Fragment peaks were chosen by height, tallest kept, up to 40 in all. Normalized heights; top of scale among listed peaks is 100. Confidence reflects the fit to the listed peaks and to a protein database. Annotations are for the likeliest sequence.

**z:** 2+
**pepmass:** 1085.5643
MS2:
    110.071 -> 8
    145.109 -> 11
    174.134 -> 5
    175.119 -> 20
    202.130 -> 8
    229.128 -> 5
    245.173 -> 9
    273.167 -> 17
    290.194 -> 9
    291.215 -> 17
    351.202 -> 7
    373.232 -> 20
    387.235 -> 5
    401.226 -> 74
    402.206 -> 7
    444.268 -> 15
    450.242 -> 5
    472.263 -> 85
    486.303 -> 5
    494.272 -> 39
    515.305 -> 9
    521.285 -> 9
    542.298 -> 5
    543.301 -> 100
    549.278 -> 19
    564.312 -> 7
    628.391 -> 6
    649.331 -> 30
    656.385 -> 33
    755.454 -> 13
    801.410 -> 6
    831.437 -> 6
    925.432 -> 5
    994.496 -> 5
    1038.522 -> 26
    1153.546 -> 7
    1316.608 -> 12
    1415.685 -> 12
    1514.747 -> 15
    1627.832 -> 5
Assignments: 175.119 y1; 494.272 y4; 925.432 y8; 1038.522 y9; 1153.546 y10; 1316.608 y11; 1415.685 y12; 1514.747 y13; 1627.832 y14; 202.130 b1; 273.167 b2; 401.226 b3; 472.263 b4; 543.301 b5; 656.385 b6; 755.454 b7; 229.128 y2-NH3; 174.134 a1; 245.173 a2; 373.232 a3; 444.268 a4; 515.305 a5; 628.391 a6; 145.109 cleaved tag
Potential peptides:
1) [+144.1021]-GAQAAIVVYDITNTDTFAR (99%)
PTMs: an iTRAQ 4-plex tag on the N-terminus
Chemical formula: C93[13C]3H152N25[15N]O31
Calculated monoisotopic mass: 2169.1188 Da
Error: -2.2 ppm
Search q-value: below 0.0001
Protein match: Ras-related protein Rab-5C (Rab5c, P35278)
Protein positions: 93-111
Organism: Mus musculus
Order not shown by the fragments: T12-D15, T16-A18

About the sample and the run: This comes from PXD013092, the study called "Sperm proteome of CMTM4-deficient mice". Sample origin: Mus musculus. Recorded for this sample: material: sperm; itraq mix: Cmtm4 knockout and wild type. The proteins were cleaved with trypsin. Acquisition was done on Q Exactive.